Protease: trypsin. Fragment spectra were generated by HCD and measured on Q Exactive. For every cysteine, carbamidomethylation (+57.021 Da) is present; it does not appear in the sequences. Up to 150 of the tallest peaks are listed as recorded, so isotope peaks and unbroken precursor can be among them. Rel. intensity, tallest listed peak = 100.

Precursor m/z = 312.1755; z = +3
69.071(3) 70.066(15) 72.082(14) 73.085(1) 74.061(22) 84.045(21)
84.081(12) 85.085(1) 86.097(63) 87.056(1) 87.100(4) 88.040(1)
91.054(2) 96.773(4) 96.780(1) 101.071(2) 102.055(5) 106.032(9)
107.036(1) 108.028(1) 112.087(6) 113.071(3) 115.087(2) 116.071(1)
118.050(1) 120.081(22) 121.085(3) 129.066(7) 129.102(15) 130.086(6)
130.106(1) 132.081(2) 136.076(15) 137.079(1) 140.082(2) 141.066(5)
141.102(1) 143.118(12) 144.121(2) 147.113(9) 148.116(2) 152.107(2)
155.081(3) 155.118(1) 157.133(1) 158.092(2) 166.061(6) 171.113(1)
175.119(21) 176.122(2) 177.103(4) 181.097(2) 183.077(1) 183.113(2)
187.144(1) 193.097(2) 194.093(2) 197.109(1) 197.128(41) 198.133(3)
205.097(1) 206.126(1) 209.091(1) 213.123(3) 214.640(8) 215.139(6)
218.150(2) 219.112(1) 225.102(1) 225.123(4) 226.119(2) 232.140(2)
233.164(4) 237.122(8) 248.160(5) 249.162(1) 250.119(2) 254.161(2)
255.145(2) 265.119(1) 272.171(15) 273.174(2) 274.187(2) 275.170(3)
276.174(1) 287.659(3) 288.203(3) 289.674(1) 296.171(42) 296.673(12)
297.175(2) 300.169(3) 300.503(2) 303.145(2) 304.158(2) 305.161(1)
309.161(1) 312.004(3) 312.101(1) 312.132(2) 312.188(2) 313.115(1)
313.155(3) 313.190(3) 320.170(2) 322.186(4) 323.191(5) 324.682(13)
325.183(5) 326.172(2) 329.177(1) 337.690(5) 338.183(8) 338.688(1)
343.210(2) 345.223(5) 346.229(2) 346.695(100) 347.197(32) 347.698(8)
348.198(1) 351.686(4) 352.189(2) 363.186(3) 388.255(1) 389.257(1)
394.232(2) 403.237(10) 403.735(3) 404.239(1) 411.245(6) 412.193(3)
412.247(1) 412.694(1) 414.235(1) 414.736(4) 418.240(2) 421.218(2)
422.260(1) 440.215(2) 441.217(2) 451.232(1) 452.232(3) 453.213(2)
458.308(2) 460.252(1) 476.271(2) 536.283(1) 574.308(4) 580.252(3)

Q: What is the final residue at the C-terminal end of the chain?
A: R (arginine).

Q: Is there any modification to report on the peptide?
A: No, nothing to report.

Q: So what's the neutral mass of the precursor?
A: 933.505 Da, the result of (m/z minus 1.00728) times 3.

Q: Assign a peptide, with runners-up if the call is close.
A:
- ELTYRPR (prob. 99%)

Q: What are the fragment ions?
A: 175.119: y1 +R | 272.171: y2 +P | 214.640: y3^2+ +R | 296.171: y4^2+ +Y | 346.695: y5^2+ +T | 403.237: y6^2+ +L | 158.092: y1-NH3 | 254.161: y2-H2O | 255.145: y2-NH3 | 411.245: y3-NH3 | 206.126: y3-NH3^2+ | 574.308: y4-NH3 | 287.659: y4-NH3^2+ | 337.690: y5-H2O^2+ | 338.183: y5-NH3^2+ | 394.232: y6-H2O^2+ | 225.123: b2-H2O | 326.172: b3-H2O | 102.055: a1 | 187.144: int(LT-CO) | 197.128: int(LT-H2O) | 215.139: int(LT) | 237.122: int(TY-CO) | 265.119: int(TY) | 320.170: int(YR) | 421.218: int(TYR) | 70.066: imm(P) | 74.061: imm(T) | 84.045: imm(E-H2O) | 86.097: imm(L/I) | 112.087: imm(R-NH3) | 136.076: imm(Y) | 87.100: imm(L/I) 13C | 137.079: imm(Y) 13C | 176.122: y1 13C | 198.133: int(LT-H2O) 13C | 273.174: y2 13C | 296.673: y4^2+ 13C | 297.175: y4^2+ 13C2 | 347.197: y5^2+ 13C | 347.698: y5^2+ 13C2 | 348.198: y5^2+ 13C3 | 403.735: y6^2+ 13C | 404.239: y6^2+ 13C2 | 412.247: y3-NH3 13C

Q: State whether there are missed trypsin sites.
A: It has none.

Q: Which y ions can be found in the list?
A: y1, y2, y3, y4, y5 and y6.

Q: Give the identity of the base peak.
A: The signal at m/z 346.695 is annotated y5^2+: the last 5 residues (TYRPR), charge 2+.